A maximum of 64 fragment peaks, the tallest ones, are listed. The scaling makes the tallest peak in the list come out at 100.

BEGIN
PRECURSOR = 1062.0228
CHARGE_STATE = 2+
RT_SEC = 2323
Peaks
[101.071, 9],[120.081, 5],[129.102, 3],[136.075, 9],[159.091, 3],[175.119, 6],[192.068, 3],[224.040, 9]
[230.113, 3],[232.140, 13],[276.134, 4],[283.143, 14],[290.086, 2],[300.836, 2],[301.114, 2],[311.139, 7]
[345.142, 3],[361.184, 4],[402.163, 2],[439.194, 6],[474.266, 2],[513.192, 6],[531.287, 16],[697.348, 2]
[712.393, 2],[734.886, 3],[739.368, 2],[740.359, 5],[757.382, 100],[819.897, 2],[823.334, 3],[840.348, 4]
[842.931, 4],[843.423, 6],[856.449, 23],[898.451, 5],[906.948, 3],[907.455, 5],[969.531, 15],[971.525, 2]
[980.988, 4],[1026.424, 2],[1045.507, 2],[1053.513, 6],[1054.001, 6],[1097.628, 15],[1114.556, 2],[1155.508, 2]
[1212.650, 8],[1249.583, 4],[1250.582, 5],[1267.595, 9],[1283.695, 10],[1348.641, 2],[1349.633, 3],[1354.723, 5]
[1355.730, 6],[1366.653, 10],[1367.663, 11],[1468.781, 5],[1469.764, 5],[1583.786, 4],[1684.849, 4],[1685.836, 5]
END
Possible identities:
#1 YFQTDNAADKLVPEGIEGR - 0.99
Modifications: none | Chemical formula: C93H143N25O32 | Theoretical neutral mass: 2122.0331 Da | Explained intensity: 85% | Bonds covered: 16 of 18 | Residues whose order the peaks leave open: Y1-F2, P13-E14
Ions assigned: 101.071 Q immonium, 120.081 F immonium, 136.075 Y immonium, 175.119 y1, 230.113 int. QT, 232.140 y2, 276.134 int. FQ, 283.143 a2, 301.114 int. DNA, 311.139 b2, 345.142 int. QTD, 361.184 y3, 402.163 int. TDNA, 439.194 b3, 474.266 y4, 531.287 y5, 734.886 y14++, 739.368 y7-H2O, 740.359 y7-NH3, 757.382 y7, 823.334 b7-NH3, 840.348 b7, 842.931 y16++, 856.449 y8, 898.451 y17-NH3++, 906.948 y17++, 907.455 y17++ 13C, 969.531 y9, 1026.424 b9, 1053.513 precursor-NH3++, 1097.628 y10, 1212.650 y11, 1249.583 b11-H2O, 1250.582 b11-NH3, 1267.595 b11, 1283.695 y12, 1348.641 b12-H2O, 1349.633 b12-NH3, 1354.723 y13, 1355.730 y13 13C, 1366.653 b12, 1367.663 b12 13C, 1468.781 y14, 1583.786 y15, 1684.849 y16

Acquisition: Peptides were produced with trypsin as the protease. The peptides were measured on Q Exactive HF.